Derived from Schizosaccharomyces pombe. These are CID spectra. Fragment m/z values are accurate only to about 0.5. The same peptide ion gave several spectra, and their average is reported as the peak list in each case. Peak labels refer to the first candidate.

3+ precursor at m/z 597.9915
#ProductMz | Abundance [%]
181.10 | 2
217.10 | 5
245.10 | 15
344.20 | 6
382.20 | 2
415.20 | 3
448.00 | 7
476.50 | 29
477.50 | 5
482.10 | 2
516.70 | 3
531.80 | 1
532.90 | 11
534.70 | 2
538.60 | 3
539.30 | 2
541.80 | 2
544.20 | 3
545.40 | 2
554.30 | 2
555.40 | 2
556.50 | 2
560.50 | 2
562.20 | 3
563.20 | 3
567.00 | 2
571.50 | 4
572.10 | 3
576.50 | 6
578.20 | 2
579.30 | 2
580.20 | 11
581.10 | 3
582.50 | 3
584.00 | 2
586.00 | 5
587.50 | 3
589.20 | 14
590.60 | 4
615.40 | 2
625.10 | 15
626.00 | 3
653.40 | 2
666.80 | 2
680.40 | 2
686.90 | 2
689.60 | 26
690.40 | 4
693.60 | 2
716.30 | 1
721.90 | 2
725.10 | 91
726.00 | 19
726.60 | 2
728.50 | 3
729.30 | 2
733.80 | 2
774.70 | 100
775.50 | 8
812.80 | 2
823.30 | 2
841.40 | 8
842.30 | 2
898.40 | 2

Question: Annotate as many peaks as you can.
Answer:
* 653.40 = y5
* 476.50 = y8++
* 532.90 = y9++
* 589.20 = y10++
* 625.10 = y11++
* 689.60 = y12++
* 725.10 = y13++
* 774.70 = y14++
* 245.10 = b2
* 344.20 = b3
* 415.20 = b4
* 544.20 = b5
* 615.40 = b6
* 728.50 = b7
* 841.40 = b8
* 898.40 = b9
* 217.10 = a2
* 842.30 = b8 13C

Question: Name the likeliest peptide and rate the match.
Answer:
#1 DEVAEAILGLQHEIVR (0.99)